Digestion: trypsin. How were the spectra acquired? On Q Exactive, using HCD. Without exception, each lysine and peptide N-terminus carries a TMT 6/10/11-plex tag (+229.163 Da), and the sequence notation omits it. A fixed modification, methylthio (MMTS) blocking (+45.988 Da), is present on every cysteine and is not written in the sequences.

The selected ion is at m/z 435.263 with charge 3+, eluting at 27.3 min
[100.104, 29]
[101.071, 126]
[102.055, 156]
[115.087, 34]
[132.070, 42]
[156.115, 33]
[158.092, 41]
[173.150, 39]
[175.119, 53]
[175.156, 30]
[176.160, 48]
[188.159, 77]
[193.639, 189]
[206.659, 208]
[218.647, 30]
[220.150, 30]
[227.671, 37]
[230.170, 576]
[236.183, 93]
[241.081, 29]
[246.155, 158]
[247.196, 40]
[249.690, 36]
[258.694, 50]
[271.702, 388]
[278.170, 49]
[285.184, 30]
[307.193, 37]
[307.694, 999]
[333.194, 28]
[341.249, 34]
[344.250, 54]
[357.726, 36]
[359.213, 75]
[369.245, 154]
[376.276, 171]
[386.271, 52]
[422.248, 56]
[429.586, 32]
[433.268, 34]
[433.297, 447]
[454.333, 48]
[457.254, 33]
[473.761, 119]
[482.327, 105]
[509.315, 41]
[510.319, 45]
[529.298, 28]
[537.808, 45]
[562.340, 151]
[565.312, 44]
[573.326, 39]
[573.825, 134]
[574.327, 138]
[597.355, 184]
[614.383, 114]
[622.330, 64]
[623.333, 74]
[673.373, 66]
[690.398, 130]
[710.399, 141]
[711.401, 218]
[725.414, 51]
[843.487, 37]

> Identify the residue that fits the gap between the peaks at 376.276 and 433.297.
Peak-to-peak difference 57.021; matches glycine (G), residue mass 57.021.

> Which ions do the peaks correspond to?
376.28 [y(1)+]; 433.30 [y(2)+]; 562.34 [y(3)+]; 690.40 [y(4)+]; 386.27 [b(1)+]; 193.64 [b(1)++]; 614.38 [b(3)+]; 307.69 [b(3)++]; 673.37 [y(4)-NH3+]; 482.33 [b(2)-NH3+]; 597.36 [b(3)-NH3+]; 725.41 [b(4)-NH3+]; 429.59 [prec-NH3+++]; 101.07 [immonium Q]; 102.06 [immonium E]; 230.17 [cleaved tag]

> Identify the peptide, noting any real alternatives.
RIDQEGK - 99%

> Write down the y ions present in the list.
y1, y2, y3 and y4.

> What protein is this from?
Complex I assembly factor ACAD9, mitochondrial (ACAD9, G1T1P3), residues 86 to 92.

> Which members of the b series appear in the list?
b1 and b3.